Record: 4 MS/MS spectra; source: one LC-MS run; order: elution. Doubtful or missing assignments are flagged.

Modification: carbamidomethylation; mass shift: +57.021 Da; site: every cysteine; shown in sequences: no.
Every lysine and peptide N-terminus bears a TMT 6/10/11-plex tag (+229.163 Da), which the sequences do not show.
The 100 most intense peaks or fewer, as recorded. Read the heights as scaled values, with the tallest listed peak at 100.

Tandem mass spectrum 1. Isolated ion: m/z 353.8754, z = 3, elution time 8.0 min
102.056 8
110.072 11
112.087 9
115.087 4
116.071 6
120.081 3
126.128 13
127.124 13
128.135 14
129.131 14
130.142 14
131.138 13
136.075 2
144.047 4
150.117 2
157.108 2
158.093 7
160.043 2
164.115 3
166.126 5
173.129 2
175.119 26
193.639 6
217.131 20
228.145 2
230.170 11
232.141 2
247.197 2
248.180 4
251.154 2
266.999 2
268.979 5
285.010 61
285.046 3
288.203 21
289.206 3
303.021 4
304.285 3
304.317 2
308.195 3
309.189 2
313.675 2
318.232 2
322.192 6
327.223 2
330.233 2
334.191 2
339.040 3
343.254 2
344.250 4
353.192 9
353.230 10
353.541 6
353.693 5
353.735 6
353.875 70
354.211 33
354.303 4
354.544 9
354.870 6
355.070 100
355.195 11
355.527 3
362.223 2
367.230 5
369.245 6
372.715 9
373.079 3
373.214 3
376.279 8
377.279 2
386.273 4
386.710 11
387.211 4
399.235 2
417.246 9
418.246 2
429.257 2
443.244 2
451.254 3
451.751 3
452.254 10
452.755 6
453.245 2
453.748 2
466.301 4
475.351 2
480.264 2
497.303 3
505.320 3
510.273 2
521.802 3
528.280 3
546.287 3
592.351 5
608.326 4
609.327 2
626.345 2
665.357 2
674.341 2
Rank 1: no confident match

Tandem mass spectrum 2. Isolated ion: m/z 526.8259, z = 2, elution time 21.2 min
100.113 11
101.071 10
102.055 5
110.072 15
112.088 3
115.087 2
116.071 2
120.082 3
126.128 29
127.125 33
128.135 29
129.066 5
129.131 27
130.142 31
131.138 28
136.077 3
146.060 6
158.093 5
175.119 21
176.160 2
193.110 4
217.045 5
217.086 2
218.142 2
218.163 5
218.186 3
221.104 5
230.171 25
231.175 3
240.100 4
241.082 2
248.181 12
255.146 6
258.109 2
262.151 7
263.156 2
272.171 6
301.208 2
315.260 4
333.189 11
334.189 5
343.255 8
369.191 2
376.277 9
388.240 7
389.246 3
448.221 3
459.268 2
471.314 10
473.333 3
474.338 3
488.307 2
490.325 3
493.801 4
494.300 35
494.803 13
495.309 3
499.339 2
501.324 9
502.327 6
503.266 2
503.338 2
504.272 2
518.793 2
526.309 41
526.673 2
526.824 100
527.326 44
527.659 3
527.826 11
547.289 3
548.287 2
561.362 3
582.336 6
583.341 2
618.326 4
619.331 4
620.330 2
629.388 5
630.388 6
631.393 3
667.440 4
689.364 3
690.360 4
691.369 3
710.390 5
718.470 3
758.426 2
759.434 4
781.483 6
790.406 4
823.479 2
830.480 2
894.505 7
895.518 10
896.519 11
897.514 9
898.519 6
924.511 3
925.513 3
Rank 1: LQPVNPR
Probability correct: 45%
Runners-up: none in contention
Fragment matches:
101.07,immonium Q
112.09,immonium R-17
126.13,reporter
127.13,reporter
128.14,reporter
129.13,reporter
130.14,reporter
131.14,reporter
158.09,y1-17
175.12,y1
230.17,cleaved tag
231.18,cleaved tag isotope
255.15,y2-17
272.17,y2
315.26,a1
343.26,b1
369.19,y3-17
471.31,b2
526.82,precursor(2+)
527.33,precursor(2+) isotope
527.83,precursor(2+) 2nd isotope
582.34,y5
583.34,y5 isotope
667.44,b4
710.39,y6
781.48,b5
Likely interfering peptide: ASIQEQAAVDGTR (3+, m/z 525.62): y3 333.19, b2 388.24, b3 501.32, y6 618.33, b5 758.43

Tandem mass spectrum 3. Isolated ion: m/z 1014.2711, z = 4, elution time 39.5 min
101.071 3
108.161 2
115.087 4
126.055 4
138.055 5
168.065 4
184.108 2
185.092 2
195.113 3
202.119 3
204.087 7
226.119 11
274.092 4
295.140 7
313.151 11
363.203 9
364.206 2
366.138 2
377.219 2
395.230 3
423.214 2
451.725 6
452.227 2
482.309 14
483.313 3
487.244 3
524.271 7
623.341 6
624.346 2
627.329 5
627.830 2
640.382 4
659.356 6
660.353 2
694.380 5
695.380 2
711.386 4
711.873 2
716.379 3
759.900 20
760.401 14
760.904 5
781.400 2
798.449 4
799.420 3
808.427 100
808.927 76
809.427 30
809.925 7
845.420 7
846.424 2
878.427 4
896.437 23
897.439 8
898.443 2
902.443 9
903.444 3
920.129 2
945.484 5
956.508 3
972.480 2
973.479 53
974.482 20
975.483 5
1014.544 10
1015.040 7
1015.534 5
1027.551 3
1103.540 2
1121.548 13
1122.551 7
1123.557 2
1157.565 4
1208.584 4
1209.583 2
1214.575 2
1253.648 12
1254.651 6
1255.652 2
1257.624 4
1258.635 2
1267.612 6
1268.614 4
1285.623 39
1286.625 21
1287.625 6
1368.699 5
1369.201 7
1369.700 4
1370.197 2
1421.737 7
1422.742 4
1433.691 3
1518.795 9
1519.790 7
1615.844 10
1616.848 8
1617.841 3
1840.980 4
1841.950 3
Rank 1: unassigned

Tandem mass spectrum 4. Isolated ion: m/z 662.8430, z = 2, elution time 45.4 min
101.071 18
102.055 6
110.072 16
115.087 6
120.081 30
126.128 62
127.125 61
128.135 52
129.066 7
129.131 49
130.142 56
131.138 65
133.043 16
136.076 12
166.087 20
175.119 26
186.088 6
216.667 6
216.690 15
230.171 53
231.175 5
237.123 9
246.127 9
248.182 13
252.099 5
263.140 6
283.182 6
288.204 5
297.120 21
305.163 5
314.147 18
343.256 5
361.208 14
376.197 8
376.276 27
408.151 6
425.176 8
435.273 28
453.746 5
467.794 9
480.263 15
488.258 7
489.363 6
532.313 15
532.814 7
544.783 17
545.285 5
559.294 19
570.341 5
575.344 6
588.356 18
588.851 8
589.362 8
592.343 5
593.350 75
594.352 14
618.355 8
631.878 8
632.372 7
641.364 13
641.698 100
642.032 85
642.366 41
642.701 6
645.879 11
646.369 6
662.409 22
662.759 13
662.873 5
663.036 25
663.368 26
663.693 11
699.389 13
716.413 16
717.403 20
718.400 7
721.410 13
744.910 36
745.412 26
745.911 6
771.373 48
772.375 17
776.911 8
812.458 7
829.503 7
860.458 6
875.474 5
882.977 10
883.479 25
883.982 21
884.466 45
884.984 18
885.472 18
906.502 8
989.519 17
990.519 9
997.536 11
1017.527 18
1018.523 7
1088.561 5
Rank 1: no reliable match

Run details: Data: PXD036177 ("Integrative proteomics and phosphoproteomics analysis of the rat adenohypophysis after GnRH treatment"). This one is from Rattus norvegicus. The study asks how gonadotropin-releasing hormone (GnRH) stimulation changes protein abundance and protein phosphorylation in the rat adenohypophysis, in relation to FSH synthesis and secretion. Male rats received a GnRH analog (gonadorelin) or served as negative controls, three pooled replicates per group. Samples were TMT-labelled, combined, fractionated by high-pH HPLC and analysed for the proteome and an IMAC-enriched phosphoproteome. Experimental condition: material: adenohypophysis; multiplexed conditions: negative control and GnRH (gonadorelin) treated. Digestion enzyme: trypsin. The mass spectrometer used was Q Exactive HF, with HCD as the fragmentation method.